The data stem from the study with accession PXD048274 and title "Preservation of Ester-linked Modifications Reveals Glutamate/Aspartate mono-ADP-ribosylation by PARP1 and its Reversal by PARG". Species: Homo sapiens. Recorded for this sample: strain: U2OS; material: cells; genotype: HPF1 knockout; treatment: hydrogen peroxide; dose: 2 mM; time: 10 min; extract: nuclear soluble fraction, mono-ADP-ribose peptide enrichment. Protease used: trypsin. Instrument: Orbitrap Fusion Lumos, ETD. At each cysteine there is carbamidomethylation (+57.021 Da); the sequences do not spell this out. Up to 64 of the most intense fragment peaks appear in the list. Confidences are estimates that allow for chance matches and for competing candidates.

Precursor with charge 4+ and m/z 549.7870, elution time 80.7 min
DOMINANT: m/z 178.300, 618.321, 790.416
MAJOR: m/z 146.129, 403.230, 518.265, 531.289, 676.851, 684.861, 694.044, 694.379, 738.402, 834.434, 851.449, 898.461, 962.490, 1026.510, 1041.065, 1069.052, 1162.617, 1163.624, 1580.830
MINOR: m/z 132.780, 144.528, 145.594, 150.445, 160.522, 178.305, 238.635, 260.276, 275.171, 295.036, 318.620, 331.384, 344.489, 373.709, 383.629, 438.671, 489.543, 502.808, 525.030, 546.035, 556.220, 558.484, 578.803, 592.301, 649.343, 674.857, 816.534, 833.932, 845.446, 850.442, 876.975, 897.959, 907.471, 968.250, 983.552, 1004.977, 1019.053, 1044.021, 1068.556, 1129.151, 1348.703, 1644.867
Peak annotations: z7 850.442; z8 907.471; z9²⁺ 518.265; z12²⁺ 676.851; z14²⁺ 790.416; z15²⁺ 833.932; z16²⁺ 897.959; z18²⁺ 1026.510; c1 146.129; c2 275.171; c3 403.230; c4 531.289; c5 618.321; c7 845.446; c10 1162.617; c13²⁺ 738.402; c18³⁺ 694.044; z7+H 851.449; z14+H 1580.830; c18³⁺+i 694.379; z15²⁺+i 834.434; z16²⁺+i 898.461; c10+i 1163.624
Call: KEQQSNIAVFQGKKITFDD - very strong, 99%
Theoretical neutral mass: 2195.1222 Da; Explained intensity: 54%; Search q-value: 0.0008; Protein match: Serum response factor-binding protein 1 (SRFBP1, Q8NEF9); Location: 411-429; Organism: Homo sapiens; Observed mass: 2195.119 Da; Order taken from the database: N6-I7, A8-F10, K14-D18